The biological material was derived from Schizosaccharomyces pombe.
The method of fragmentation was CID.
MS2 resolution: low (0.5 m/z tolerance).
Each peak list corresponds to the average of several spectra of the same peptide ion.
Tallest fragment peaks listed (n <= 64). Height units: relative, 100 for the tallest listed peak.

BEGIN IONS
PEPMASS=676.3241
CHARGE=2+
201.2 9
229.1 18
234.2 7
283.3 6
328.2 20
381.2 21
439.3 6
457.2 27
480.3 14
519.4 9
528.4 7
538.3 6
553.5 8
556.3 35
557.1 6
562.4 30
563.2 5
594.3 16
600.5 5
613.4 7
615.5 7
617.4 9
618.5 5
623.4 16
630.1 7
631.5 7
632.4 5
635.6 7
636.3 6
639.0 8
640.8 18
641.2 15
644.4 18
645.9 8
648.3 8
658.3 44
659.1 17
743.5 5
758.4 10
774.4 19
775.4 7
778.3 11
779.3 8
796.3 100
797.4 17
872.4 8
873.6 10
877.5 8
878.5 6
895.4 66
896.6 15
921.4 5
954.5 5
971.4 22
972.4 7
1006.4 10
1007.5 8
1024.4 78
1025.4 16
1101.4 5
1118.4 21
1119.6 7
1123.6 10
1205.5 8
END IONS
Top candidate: DLVEVDSNVM[Oxidation]SK (0.99)
Modifications: oxidation on M10 | Chemical formula: C55H94N14O23S | Monoisotopic mass: 1350.6337 Da | Species: Schizosaccharomyces pombe | Order not shown by the fragments: D1-L2, D6-S7
Annotation: 201.2 a2 | 229.1 b2 | 234.2 y2 | 328.2 b3 | 381.2 y3 | 457.2 b4 | 480.3 y4 | 528.4 a5 | 538.3 b5-H2O | 556.3 b5 | 562.4 y10^2 | 594.3 y5 | 758.4 b7 | 778.3 y7-H2O | 796.3 y7 | 797.4 y7 iso1 | 872.4 b8 | 895.4 y8 | 896.6 y8 iso1 | 954.5 b9-NH3 | 971.4 b9 | 972.4 b9 iso1 | 1006.4 y9-H2O | 1024.4 y9 | 1025.4 y9 iso1 | 1101.4 b10-NH3 | 1118.4 b10 | 1119.6 b10 iso1 | 1123.6 y10 | 1205.5 b11